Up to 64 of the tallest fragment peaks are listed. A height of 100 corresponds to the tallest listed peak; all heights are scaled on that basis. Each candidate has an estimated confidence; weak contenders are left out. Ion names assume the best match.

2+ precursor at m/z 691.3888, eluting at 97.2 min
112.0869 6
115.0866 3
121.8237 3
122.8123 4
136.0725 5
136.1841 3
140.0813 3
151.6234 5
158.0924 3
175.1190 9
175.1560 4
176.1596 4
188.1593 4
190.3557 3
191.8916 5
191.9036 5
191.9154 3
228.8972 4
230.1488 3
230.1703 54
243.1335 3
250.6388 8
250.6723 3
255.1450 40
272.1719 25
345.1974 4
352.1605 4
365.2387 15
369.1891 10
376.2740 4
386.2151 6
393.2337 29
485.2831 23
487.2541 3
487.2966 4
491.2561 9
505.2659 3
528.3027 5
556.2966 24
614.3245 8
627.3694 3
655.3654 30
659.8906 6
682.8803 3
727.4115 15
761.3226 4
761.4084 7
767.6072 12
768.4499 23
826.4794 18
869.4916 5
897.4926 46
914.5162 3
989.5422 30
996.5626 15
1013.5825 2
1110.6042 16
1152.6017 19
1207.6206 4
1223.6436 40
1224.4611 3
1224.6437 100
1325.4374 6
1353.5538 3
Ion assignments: y1+ = 175.1190, y2+ = 272.1719, y3+ = 386.2151, y4+ = 485.2831, y5+ = 614.3245, y6+ = 727.4115, y7+ = 826.4794, y8+ = 989.5422, b1+ = 393.2337, b2+ = 556.2966, b3+ = 655.3654, b4+ = 768.4499, b5+ = 897.4926, b6+ = 996.5626, b7+ = 1110.6042, y1-NH3+ = 158.0924, y2-NH3+ = 255.1450, y3-NH3+ = 369.1891, a1+ = 365.2387, a2+ = 528.3027, a3+ = 627.3694, a5+ = 869.4916, p-NH3++ = 682.8803, IE internal = 243.1335, YVIE internal = 505.2659, Imm-R-NH3 = 112.0869, intact tag = 230.1703
Match: (+229.16)-YYVIEVNPR
Match confidence: confident
Molecular formula: C62[13C]4H101N14[15N]O17; Calculated monoisotopic mass: 1380.7604 Da; Error: +1.9 ppm; Cleavages seen: 8 of 8; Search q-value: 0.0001; Protein: Carbamoyl phosphate synthase large chain (carB, A0A5P5ZBW6); Location: 294-302; Taxon: Lacticaseibacillus rhamnosus; Precursor neutral mass: 1380.763 Da

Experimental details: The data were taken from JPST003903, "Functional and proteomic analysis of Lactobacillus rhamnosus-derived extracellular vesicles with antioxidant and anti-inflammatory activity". The sample derives from Lacticaseibacillus rhamnosus. The digest was prepared with trypsin. Fragmentation was done with HCD.